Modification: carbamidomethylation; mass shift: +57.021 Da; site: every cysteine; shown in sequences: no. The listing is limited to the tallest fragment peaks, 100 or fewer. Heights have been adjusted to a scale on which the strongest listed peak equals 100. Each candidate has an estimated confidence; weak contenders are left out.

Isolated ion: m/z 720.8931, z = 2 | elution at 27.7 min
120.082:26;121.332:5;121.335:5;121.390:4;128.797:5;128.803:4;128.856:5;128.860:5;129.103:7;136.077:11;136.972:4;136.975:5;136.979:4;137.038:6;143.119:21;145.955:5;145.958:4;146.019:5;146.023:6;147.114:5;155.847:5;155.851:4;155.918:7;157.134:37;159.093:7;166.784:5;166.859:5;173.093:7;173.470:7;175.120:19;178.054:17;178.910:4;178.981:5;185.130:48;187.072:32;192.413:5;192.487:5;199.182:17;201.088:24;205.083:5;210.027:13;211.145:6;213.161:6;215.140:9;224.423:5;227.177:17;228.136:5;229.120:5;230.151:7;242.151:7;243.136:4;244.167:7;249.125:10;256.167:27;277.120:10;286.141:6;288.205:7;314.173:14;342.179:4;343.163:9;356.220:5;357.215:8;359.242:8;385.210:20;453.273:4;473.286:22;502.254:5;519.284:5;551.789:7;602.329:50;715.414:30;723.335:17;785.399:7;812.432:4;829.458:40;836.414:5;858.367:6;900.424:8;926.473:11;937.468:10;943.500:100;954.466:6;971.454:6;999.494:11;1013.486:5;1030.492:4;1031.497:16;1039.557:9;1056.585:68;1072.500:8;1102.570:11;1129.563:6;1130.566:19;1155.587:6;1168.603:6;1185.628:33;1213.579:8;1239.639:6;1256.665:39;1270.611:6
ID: ALAELNNIENAIR
How sure: 0.99
Calculated mass: 1439.7732 Da
Precursor mass error: -1.1 ppm
Matched intensity: 54%
Backbone bonds with an ion: 11 of 12
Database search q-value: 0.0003
Order taken from the database: A1-L2
Peak assignments: 175.120 is y1, 288.205 is y2, 359.242 is y3, 473.286 is y4, 602.329 is y5, 715.414 is y6, 829.458 is y7, 943.500 is y8, 1056.585 is y9, 1185.628 is y10, 1256.665 is y11, 185.130 is b2, 256.167 is b3, 385.210 is b4, 812.432 is y7-NH3, 926.473 is y8-NH3, 1039.557 is y9-NH3, 1168.603 is y10-NH3, 1239.639 is y11-NH3, 157.134 is a2, 357.215 is a4, 173.093 is internal AE-CO, 201.088 is internal AE, 215.140 is internal EL-CO, 228.136 is internal LN, 243.136 is internal EL, 314.173 is internal LAE, 342.179 is internal LNN

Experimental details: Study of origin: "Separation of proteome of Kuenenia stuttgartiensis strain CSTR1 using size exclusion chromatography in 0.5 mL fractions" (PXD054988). Taxonomy: Candidatus Kuenenia stuttgartensis. The sample: run type: fraction series; strain: CSTR1; material: cell extract; extract: size exclusion fraction F3 (0.5 mL); fraction: F3. The peptides come from proteins digested with trypsin. Acquisition details: instrument Orbitrap Fusion, fragmentation HCD.